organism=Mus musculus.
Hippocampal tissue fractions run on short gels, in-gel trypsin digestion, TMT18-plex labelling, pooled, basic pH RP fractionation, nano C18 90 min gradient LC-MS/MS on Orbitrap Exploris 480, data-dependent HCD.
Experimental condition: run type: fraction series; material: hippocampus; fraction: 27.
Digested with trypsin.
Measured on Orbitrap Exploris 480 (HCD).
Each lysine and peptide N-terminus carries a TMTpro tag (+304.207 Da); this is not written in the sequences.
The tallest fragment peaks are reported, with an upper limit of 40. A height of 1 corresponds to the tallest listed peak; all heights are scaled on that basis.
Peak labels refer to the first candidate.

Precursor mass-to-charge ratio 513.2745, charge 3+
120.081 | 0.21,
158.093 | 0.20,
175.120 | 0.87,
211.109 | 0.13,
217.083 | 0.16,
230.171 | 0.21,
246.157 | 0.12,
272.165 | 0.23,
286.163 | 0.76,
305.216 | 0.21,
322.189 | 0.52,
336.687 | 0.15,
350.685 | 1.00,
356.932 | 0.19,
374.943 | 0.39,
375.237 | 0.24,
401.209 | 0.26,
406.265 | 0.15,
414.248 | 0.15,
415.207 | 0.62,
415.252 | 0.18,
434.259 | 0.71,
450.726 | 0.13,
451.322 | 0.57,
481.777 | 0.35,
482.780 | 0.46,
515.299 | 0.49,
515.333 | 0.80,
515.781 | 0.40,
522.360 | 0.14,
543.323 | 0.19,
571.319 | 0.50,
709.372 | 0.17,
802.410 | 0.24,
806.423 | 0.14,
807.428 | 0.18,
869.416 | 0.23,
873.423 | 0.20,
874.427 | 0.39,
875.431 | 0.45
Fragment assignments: y(1) at 451.322 | b(1) at 434.259 | b(2) at 571.319 | b(2)(2+) at 286.163 | b(3)(2+) at 350.685 | b(4)(2+) at 415.207 | a(1) at 406.265 | a(2) at 543.323 | tag ion at 305.216
Putative peptide: EHEEEEK
Conf.: 90%
PTMs: only the fixed ones | Formula: C53[13C]14H106N12[15N]4O24 | Error: +6.5 ppm | Bonds covered: 5 of 6 | Species: Mus musculus | Order not shown by the fragments: none